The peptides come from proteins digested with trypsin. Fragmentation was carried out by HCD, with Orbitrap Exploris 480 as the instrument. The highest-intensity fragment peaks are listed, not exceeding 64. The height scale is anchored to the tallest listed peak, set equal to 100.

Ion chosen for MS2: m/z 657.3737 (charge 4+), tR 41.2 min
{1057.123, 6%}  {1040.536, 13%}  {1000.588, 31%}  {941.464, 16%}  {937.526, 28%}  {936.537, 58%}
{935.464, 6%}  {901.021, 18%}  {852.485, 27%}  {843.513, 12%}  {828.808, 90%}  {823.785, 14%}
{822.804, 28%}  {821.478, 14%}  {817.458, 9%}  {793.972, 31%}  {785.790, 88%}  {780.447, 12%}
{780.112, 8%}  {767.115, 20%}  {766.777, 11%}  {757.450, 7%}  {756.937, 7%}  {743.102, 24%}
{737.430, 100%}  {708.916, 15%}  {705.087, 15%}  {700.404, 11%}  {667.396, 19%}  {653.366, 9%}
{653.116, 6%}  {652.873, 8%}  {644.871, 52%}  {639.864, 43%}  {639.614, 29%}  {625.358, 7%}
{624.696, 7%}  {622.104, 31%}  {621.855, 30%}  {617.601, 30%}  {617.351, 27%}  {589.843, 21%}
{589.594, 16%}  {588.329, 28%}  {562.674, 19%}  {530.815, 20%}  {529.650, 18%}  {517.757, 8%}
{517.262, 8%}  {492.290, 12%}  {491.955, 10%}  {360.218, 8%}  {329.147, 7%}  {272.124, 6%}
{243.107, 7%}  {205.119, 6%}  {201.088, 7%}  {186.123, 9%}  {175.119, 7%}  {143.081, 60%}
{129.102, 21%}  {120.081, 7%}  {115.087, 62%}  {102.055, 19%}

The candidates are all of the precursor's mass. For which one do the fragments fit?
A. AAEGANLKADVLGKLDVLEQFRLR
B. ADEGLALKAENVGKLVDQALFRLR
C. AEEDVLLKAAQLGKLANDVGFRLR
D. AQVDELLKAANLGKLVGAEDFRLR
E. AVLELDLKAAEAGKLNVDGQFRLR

Choice A (AAEGANLKADVLGKLDVLEQFRLR).

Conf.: 0.99
Fragment ions:
102.055: E immonium
115.087: a2
120.081: F immonium
143.081: b2
175.119: y1
186.123: int(GK)
201.088: int(AE)
243.107: int(GAN)
272.124: b3
329.147: b4
360.218: y5^2+
491.955: y12^3+
492.290: y12^3+ M+1
529.650: y13^3+
530.815: y8^2+
562.674: y14^3+
588.329: y9^2+
589.594: y21^4+
589.843: y21^4+ M+1
621.855: y22^4+
622.104: y22^4+ M+1
624.696: y16^3+
639.614: y23^4+
639.864: y23^4+ M+1
644.871: y10^2+
652.873: parent-H2O^4+
653.116: parent-NH3^4+
653.366: parent-NH3^4+ M+1
667.396: y17^3+
700.404: y11-NH3^2+
705.087: y18^3+
708.916: y11^2+
737.430: y12^2+
743.102: y19^3+
766.777: y20^3+
767.115: y20^3+ M+1
785.790: y21^3+
793.972: y13^2+
828.808: y22^3+
843.513: y14^2+
852.485: y23^3+
901.021: y15^2+
936.537: y16^2+
941.464: b10
1000.588: y17^2+
1040.536: b11
1057.123: y18^2+